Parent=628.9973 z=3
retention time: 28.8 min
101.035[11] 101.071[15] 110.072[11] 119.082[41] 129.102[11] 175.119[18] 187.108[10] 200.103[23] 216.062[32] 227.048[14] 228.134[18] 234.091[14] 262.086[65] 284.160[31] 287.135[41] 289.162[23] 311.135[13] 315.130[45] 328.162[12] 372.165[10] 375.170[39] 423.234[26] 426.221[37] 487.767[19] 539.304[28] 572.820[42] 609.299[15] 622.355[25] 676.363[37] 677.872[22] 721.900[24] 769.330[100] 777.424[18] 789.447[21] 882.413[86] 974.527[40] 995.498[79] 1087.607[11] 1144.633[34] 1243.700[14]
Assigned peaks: {"b1": 101.04, "Imm-Q": 101.07, "Imm-H": 110.07, "y1": 175.12, "internal QA": 200.10, "b2": 216.06, "internal VQ": 228.13, "a3": 287.14, "y3": 289.16, "b3": 315.13, "internal QAQ": 328.16, "y4": 426.22, "y9^2": 487.77, "y5": 539.30, "y11^2": 572.82, "y12^2": 622.36, "y6": 676.36, "y13-NH3^2": 677.87, "y14^2": 721.90, "y15-NH3^2": 777.42, "y7": 789.45, "y9": 974.53, "y10": 1087.61, "y11": 1144.63, "y12": 1243.70}
Top hit: [Carbamyl]-GDVQAQVGLGQLHLHGGR - 85%
Modifications: carbamylation on the N-terminus
Formula: C79H129N29O25
Explained intensity: 53%
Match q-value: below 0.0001
Species: Mus musculus
Order not fixed by the main ion series: A5-Q6, G10-Q11

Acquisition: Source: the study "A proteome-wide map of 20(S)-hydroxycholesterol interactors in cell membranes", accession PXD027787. Source species: Mus musculus. Sample details: strain: NIH3T3; material: cell lysate; extract: biotinylated 20(S)-hydroxycholesterol probe pulldown. The proteins underwent trypsin digestion. Note that fragmentation was by HCD.